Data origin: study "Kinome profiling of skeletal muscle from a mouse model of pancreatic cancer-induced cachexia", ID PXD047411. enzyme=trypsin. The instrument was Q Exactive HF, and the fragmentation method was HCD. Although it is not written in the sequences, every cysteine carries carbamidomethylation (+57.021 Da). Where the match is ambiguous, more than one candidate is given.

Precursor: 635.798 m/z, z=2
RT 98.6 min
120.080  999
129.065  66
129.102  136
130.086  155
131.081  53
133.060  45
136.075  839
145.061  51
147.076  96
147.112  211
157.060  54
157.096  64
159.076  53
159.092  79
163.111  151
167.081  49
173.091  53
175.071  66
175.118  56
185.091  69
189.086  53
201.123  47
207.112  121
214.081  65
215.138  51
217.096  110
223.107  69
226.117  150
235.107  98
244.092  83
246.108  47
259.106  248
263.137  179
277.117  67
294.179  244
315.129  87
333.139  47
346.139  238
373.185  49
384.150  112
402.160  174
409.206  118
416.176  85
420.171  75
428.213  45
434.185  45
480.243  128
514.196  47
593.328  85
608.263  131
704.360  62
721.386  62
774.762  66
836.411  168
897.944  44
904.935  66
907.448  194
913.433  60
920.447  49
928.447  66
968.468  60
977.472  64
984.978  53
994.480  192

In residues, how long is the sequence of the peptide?
Residues: 11.

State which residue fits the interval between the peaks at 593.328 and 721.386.
They sit 128.058 apart, and that matches glutamine (Q) (residue mass 128.059).

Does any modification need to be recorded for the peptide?
Yes - acetylation on the N-terminus.

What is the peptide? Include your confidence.
(+42.01)-SFSADQIADFK (99%)

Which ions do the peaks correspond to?
147.112 → y1
294.179 → y2
409.206 → y3
480.243 → y4
593.328 → y5
721.386 → y6
836.411 → y7
907.448 → y8
994.480 → y9
277.117 → b2
129.102 → y1-H2O
130.086 → y1-NH3
704.360 → y6-NH3
259.106 → b2-H2O
346.139 → b3-H2O
131.081 → SA-CO internal
159.076 → SA internal
207.112 → FS-CO internal
217.096 → FS-H2O internal
235.107 → FS internal
244.092 → DQ internal
315.129 → ADQ internal
402.160 → SADQ internal
428.213 → ADQI internal
120.080 → imm. F

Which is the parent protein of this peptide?
Isoform MLC3 of Myosin light chain 1/3, skeletal muscle isoform (Myl1, P05977-2), residues 2 to 12 (other genes whose proteins hold it: 2).

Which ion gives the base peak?
At m/z 120.080: imm. F, corresponding to the immonium ion of phenylalanine.

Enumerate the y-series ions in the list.
y1, y2, y3, y4, y5, y6, y7, y8 and y9.

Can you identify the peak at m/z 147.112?
m/z 147.112 corresponds to y1, i.e. the last residue (K), charge 1+.